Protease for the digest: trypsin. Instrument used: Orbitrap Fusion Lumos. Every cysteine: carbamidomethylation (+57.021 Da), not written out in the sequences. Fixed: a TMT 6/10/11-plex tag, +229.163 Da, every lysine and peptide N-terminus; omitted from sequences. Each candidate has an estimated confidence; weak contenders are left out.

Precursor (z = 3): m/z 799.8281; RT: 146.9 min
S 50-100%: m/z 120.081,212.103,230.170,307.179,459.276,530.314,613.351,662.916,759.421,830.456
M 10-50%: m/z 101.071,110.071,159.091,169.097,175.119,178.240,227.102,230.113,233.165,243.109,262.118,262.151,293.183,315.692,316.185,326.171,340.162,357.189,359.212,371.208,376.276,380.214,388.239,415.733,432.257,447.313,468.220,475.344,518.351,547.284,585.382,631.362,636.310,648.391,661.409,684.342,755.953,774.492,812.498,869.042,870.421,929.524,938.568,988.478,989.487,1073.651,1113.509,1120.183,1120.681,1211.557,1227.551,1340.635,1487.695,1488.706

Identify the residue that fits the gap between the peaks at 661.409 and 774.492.
The residue mass of leucine or isoleucine (L/I) is 113.084, which matches the gap of 113.083.

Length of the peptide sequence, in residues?
It has 15 residues.

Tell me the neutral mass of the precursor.
Neutral mass: 2396.462 Da; formula: (m/z − 1.00728) × 3.

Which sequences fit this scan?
{"EILLKGPDWILGEVK": "99%"}

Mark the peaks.
159.091 -> W immonium, 230.170 -> whole tag, 359.212 -> b1, 376.276 -> y1, 475.344 -> y2, 585.382 -> b3, 661.409 -> y4, 662.916 -> b8 2+, 755.953 -> b9 2+, 774.492 -> y5, 812.498 -> b10 2+, 869.042 -> b11 2+, 1073.651 -> y7

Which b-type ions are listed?
b1, b3, b8, b9, b10 and b11.

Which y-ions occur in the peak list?
y1, y2, y4, y5 and y7.